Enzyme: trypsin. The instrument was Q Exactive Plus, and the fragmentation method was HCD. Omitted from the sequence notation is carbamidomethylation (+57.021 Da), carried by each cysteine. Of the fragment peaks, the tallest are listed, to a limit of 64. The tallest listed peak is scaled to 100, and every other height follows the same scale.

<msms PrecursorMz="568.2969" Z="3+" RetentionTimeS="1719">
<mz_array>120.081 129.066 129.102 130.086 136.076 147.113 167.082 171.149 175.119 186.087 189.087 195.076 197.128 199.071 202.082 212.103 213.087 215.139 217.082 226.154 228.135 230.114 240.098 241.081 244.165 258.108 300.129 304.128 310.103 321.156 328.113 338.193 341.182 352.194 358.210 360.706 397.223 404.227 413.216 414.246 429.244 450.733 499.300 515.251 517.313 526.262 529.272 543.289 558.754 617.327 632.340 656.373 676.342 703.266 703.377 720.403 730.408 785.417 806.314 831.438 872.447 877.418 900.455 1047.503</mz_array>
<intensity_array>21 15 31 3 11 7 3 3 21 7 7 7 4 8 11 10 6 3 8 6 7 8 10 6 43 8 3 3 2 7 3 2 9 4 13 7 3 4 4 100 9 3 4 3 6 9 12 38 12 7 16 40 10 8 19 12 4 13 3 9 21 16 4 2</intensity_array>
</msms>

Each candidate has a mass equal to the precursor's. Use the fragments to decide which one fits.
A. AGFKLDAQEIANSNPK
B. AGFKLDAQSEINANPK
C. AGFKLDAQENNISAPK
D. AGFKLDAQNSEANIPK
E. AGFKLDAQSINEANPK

Answer B: AGFKLDAQSEINANPK.

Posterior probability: 0.99
Interpreted peaks: 120.081 = imm(F) | 129.066 = b2 | 129.102 = y1-H2O | 130.086 = y1-NH3 | 147.113 = y1 | 186.087 = internal-NA | 189.087 = internal-SE-CO | 199.071 = internal-SE-H2O | 212.103 = internal-NP | 217.082 = internal-SE | 226.154 = y2-H2O | 228.135 = internal-IN | 244.165 = y2 | 300.129 = internal-NAN | 341.182 = y3-NH3 | 352.194 = b7^2 | 358.210 = y3 | 404.227 = b4 | 413.216 = internal-INAN | 429.244 = y4 | 450.733 = b9-H2O^2 | 499.300 = b5-H2O | 515.251 = b10-H2O^2 | 517.313 = b5 | 526.262 = y5-NH3 | 543.289 = y5 | 632.340 = b6 | 656.373 = y6 | 703.377 = b7 | 785.417 = y7 | 831.438 = b8 | 872.447 = y8 | 900.455 = b9-H2O | 1047.503 = b10
Apparently also in the isolation window: QESNFDPAAR (2+), giving 175.119 = y1 | 258.108 = b2 | 414.246 = y4 | 529.272 = y5 | 676.342 = y6 | 877.418 = y8